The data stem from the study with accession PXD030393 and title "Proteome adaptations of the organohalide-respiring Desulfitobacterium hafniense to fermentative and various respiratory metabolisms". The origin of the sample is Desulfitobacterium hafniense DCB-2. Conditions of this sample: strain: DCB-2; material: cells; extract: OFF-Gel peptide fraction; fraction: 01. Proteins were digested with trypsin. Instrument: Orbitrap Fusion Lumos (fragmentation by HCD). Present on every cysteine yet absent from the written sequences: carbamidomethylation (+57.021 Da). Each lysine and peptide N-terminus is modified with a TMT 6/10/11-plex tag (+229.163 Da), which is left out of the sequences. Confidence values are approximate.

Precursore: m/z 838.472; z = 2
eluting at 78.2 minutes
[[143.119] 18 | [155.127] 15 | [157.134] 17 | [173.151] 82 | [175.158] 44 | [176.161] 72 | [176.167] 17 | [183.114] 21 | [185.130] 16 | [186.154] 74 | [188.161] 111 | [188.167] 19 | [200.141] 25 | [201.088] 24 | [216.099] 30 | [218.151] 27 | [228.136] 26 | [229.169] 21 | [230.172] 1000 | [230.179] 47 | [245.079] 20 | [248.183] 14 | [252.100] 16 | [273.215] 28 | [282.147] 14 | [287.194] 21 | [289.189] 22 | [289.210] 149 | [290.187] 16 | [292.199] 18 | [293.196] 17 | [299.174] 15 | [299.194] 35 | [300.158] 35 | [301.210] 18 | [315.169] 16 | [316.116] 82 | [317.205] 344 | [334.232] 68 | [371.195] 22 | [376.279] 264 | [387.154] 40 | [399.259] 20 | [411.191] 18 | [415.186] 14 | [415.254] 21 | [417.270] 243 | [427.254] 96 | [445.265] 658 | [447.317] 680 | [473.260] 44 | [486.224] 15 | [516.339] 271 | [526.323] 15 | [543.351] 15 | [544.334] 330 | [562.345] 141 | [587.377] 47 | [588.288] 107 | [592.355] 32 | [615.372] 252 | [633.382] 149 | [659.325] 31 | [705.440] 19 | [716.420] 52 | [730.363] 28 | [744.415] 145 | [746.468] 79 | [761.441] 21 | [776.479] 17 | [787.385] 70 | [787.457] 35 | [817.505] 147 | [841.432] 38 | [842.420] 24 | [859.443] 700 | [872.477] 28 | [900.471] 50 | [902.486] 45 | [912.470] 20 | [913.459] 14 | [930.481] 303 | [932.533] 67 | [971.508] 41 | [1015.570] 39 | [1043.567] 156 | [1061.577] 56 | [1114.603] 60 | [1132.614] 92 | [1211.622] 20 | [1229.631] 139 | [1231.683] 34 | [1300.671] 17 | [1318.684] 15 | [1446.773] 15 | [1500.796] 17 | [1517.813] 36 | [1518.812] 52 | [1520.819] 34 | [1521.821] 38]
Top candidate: SQVAEDALADAK
Match confidence: 0.99
Modified residues: only the fixed ones | Calculated mass: 1674.9194 Da | Explained intensity: 81% | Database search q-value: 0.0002 | Taxon: Desulfitobacterium hafniense
Peaks accounted for:
230.172 → whole tag
859.443 → b6+
447.317 → y2+
445.265 → b2+
317.205 → b1+
544.334 → b3+
930.481 → b7+
516.339 → a3+
376.279 → y1+
615.372 → b4+
417.270 → a2+
1043.567 → b8+
289.210 → a1+
633.382 → y4+
817.505 → y6+
744.415 → b5+
562.345 → y3+
1229.631 → b10+
427.254 → b2-H2O+
1132.614 → y9+
316.116 → int. AED
746.468 → y5+
932.533 → y7+
1114.603 → b9+
1061.577 → y8+
716.420 → a5+
587.377 → a4+
902.486 → a7+
387.154 → int. AEDA
1015.570 → a8+
841.432 → b6-H2O+
300.158 → int. VAE
1231.683 → y10+
228.136 → int. QV
200.141 → int. QV-CO
201.088 → int. AE
842.420 → b6-NH3+
371.195 → int. DALA
1211.622 → b10-H2O+
912.470 → b7-H2O+
245.079 → int. ED
157.134 → int. AL-CO
1300.671 → b11+
185.130 → int. AL
299.174 → int. QVA
526.323 → b3-H2O+
913.459 → b7-NH3+
415.186 → int. VAED
282.147 → int. VAE-H2O